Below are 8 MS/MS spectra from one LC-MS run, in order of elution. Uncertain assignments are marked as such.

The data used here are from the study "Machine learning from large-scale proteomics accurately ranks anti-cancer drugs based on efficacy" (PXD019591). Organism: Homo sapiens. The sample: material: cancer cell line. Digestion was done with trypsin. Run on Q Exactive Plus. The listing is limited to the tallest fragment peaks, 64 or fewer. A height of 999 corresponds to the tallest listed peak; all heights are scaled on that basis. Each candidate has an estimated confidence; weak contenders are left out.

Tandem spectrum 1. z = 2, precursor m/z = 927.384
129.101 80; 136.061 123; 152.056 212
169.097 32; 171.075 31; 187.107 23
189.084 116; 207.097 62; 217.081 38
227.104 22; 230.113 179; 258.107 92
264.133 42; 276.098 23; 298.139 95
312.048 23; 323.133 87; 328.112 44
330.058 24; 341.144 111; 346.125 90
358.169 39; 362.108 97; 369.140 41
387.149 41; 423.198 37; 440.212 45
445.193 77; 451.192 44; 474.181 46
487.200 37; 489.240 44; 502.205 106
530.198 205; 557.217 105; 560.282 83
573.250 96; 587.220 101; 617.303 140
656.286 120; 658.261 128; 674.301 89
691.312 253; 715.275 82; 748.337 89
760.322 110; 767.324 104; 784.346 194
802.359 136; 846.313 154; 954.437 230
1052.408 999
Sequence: VSEEQTQPPS[+79.9663]PAGAGMST [very likely, 90%]
Elemental formula: C72H117N20O33PS | Intensity explained: 65%
Fragment matches: 1052.41 (y11+), 691.31 (y8+), 954.44 (y11-H3PO4+), 530.20 (internal PPS[+79.9663]PA), 784.35 (b7-H2O+), 230.11 (internal QT), 802.36 (b7+), 656.29 (b6-H2O+), 189.08 (y2-H2O+), 760.32 (y9-H3PO4+), 587.22 (internal PPS[+79.9663]PAG), 362.11 (internal PPS[+79.9663]), 573.25 (b5+), 298.14 (b3-H2O+), 258.11 (internal EQ), 346.13 (internal SEE), 674.30 (b6+), 445.19 (b4+), 207.10 (y2+), 474.18 (internal SEEQ), 328.11 (internal SEE-H2O), 369.14 (internal EEQ-H2O), 387.15 (internal EEQ), 358.17 (internal QTQ), 217.08 (internal SE), 169.10 (b2-H2O+), 187.11 (b2+)

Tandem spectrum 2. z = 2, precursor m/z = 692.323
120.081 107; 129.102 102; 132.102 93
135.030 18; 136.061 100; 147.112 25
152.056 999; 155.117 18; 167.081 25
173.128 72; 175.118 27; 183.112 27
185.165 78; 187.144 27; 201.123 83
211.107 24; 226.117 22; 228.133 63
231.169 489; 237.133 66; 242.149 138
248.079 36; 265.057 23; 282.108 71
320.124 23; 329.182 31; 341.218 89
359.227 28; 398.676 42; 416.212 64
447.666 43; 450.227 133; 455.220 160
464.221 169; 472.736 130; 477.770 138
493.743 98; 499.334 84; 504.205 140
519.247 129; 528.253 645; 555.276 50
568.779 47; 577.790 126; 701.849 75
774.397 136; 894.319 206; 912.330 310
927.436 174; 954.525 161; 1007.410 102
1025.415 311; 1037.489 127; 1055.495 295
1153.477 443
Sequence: S[+79.9663]PDKTESSLQVI [near certain, 98%]
Elemental formula: C55H95N14O25P | Intensity explained: 57%
Fragment matches: 528.25 (b10-H3PO4++), 231.17 (y2+), 1153.48 (b10+), 1025.42 (b9+), 912.33 (b8+), 1055.50 (b10-H3PO4+), 894.32 (b8-H2O+), 927.44 (b9-H3PO4+), 464.22 (b9-H3PO4++), 504.21 (b9-H2O++), 242.15 (internal LQ), 577.79 (b11-H3PO4++), 1007.41 (b9-H2O+), 132.10 (y1+), 341.22 (y3-H2O+), 201.12 (internal SL), 173.13 (internal SL-CO), 282.11 (b3-H3PO4+), 416.21 (internal SSLQ), 228.13 (internal QV), 447.67 (b8-H2O++), 329.18 (internal SLQ), 359.23 (y3+), 183.11 (internal SL-H2O), 167.08 (b2-H3PO4+), 265.06 (b2+)

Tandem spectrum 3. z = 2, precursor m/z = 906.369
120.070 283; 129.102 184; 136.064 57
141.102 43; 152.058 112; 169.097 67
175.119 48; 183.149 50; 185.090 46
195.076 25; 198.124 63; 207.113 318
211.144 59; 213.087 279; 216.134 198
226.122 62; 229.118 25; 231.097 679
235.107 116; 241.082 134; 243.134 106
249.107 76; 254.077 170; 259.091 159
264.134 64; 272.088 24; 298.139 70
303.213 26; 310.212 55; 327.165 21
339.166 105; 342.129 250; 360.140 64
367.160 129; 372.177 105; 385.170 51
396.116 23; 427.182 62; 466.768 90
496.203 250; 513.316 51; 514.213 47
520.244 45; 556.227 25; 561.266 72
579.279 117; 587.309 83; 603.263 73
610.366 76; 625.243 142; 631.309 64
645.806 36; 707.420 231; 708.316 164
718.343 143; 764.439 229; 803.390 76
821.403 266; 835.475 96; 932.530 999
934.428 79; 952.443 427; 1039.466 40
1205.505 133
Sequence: SFSKEELMSS[+79.9663]DLEET [very likely, 95%]
Elemental formula: C72H115N16O34PS | Intensity explained: 32%
Fragment matches: 231.10 (y2-H2O+), 952.44 (b8+), 207.11 (a2+), 821.40 (b7+), 708.32 (b6+), 579.28 (b5+), 235.11 (b2+), 372.18 (internal EEL), 934.43 (b8-H2O+), 249.11 (y2+), 803.39 (b7-H2O+), 561.27 (b5-H2O+), 360.14 (y3-H2O+), 520.24 (b9++), 1039.47 (b9+), 396.12 (internal S[+79.9663]DL)

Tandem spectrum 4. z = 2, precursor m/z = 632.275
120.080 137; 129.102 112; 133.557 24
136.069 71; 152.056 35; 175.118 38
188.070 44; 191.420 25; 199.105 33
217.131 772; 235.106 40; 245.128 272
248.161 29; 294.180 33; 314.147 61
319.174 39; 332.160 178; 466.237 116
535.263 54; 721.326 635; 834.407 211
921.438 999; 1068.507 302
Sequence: PFSLGES[+79.9663]FGSR [near certain, 98%]
Elemental formula: C53H79N14O20P | Intensity explained: 90%
Fragment matches: 921.44 (y9-H3PO4+), 217.13 (a2+), 721.33 (y7-H3PO4+), 1068.51 (y10-H3PO4+), 245.13 (b2+), 834.41 (y8-H3PO4+), 332.16 (b3+), 120.08 (imm(F)), 466.24 (y4+), 314.15 (b3-H2O+), 535.26 (y5-H3PO4+), 235.11 (internal FS), 319.17 (y3+), 175.12 (y1+)

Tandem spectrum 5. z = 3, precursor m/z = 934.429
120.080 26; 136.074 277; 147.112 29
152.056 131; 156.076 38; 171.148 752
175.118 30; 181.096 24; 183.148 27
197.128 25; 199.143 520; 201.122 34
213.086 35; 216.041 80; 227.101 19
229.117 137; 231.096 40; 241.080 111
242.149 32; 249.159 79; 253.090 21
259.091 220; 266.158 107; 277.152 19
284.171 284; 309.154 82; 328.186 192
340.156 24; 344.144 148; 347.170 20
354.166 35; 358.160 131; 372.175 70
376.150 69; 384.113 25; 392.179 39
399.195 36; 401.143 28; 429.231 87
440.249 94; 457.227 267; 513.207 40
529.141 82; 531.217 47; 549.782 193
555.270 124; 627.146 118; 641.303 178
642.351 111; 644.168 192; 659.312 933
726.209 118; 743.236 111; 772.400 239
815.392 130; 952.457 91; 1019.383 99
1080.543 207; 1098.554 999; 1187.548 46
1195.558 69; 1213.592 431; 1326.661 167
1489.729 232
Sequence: VVEEIN[+0.9840]GNNY[+79.9663]VYIDPTQLPYDHK [likely, 65%]; VVEEINGNN[+0.9840]Y[+79.9663]VYIDPTQLPYDHK [long shot, 15%]; VVEEINGN[+0.9840]NY[+79.9663]VYIDPTQLPYDHK [long shot, 10%]
Fragment matches, assuming the first: 1098.55 (y9+), 659.31 (y5+), 171.15 (a2+), 199.14 (b2+), 284.17 (y2+), 136.07 (imm(Y)), 457.23 (b4+), 772.40 (y6+), 1489.73 (y12+), 259.09 (internal EE), 1080.54 (y9-H2O+), 549.78 (y9++), 328.19 (b3+), 641.30 (y5-H2O+), 1326.66 (y11+), 229.12 (internal VE), 358.16 (internal VEE), 241.08 (internal EE-H2O), 266.16 (y2-H2O+), 440.25 (internal PTQL), 429.23 (a4+), 529.14 (internal GNNY[+79.9663]), 216.04 (imm(Y(ph))), 249.16 (internal YI-CO), 372.18 (internal EEI), 376.15 (internal PYD), 1195.56 (y10-H2O+), 513.21 (internal PYDH), 231.10 (internal EE-CO), 392.18 (internal YID), 399.20 (y3+), 354.17 (internal EEI-H2O), 213.09 (internal DP), 201.12 (internal VE-CO), 242.15 (internal QL), 147.11 (y1+), 401.14 (internal N[+0.9840]GNN), 253.09 (internal DH), 277.15 (internal YI)

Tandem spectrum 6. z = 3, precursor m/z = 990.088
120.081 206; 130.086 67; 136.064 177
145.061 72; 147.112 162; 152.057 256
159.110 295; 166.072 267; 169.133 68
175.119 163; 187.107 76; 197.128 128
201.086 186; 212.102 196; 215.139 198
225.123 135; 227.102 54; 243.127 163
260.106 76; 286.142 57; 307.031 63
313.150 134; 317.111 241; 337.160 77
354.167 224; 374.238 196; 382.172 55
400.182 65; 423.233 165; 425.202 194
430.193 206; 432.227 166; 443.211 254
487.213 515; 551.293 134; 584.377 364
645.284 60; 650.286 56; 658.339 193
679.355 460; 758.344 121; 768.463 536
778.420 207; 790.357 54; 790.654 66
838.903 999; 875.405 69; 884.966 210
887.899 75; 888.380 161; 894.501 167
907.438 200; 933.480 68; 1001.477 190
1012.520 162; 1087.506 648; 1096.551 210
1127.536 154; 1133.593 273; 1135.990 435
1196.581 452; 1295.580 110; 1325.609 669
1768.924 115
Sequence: MQNNSS[+79.9663]PSISPNTSFTSDGS[+79.9663]PSPLGGIK as its M+1 isotope [long shot, 35%]; MQNNSSPSIS[+79.9663]PNTSFTSDGS[+79.9663]PSPLGGIK as its M+1 isotope [long shot, 20%]; MQNNS[+79.9663]SPSISPNTSFTSDGS[+79.9663]PSPLGGIK as its M+1 isotope [long shot, 10%]; MQNNSSPS[+79.9663]ISPNTSFTSDGS[+79.9663]PSPLGGIK as its M+1 isotope [long shot, 5%]
The fragments leave the site open.
Fragment matches, assuming the first: 768.46 (y8+), 584.38 (y6+), 159.11 (y3++), 1096.55 (y12-H3PO4+), 120.08 (imm(F)), 374.24 (y4+), 894.50 (y10-H3PO4+), 147.11 (y1+), 1295.58 (y13+), 260.11 (b2+), 130.09 (y1-NH3+)

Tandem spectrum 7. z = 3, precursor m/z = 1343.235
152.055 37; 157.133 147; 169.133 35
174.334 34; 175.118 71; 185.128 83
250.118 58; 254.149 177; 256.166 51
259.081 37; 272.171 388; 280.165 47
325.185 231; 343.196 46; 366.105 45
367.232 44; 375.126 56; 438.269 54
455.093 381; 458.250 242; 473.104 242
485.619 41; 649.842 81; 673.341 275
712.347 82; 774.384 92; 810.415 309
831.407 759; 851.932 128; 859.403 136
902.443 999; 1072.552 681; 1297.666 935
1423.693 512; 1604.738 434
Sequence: ALASIYSPDHSSNNFSS[+79.9663]S[+79.9663]PSTPVGS[+79.9663]PQGLAGTSQWPR [long shot, 20%]; ALASIYS[+79.9663]PDHSSNNFSS[+79.9663]SPSTPVGS[+79.9663]PQGLAGTSQWPR [long shot, 15%]; ALASIYS[+79.9663]PDHSSNNFS[+79.9663]SSPSTPVGS[+79.9663]PQGLAGTSQWPR [long shot, 15%]; ALASIYSPDHSSNNFS[+79.9663]SS[+79.9663]PSTPVGS[+79.9663]PQGLAGTSQWPR [long shot, 10%]
The fragments leave the site open.
Fragment matches, assuming the first: 902.44 (y8+), 1297.67 (y12+), 831.41 (y7+), 1072.55 (y10+), 1423.69 (y14-H3PO4+), 1604.74 (b15+), 272.17 (y2+), 810.42 (y16-H3PO4++), 673.34 (y5+), 458.25 (y3+), 325.19 (b4-H2O+), 254.15 (internal PVG), 157.13 (a2+), 859.40 (y16++), 774.38 (y6+), 185.13 (b2+), 175.12 (y1+), 438.27 (b5-H2O+), 256.17 (b3+), 343.20 (b4+)

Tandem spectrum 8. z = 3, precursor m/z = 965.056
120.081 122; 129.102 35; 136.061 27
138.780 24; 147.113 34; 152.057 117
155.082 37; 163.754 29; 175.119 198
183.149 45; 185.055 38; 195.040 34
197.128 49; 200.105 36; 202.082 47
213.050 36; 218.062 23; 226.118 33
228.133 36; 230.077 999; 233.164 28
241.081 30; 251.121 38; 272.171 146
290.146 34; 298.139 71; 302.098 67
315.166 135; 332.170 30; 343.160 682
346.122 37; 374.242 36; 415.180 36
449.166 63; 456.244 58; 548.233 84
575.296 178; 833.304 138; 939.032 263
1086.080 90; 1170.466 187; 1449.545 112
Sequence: DNLLFGDEIIT[+79.9663]N[+0.9840]GFHSC[+57.0215]ESDEEDR [likely, 80%]
Fragment matches: 230.08 (b2+), 343.16 (b3+), 175.12 (y1+), 1170.47 (y20-H3PO4++), 833.30 (y14-H3PO4++), 315.17 (a3+), 120.08 (imm(F)), 548.23 (y4+), 302.10 (internal GDE), 449.17 (internal FGDE), 456.24 (b4+), 202.08 (a2+), 213.05 (b2-NH3+), 415.18 (internal GDEI), 374.24 (internal LLF), 228.13 (internal NL), 290.15 (y2+)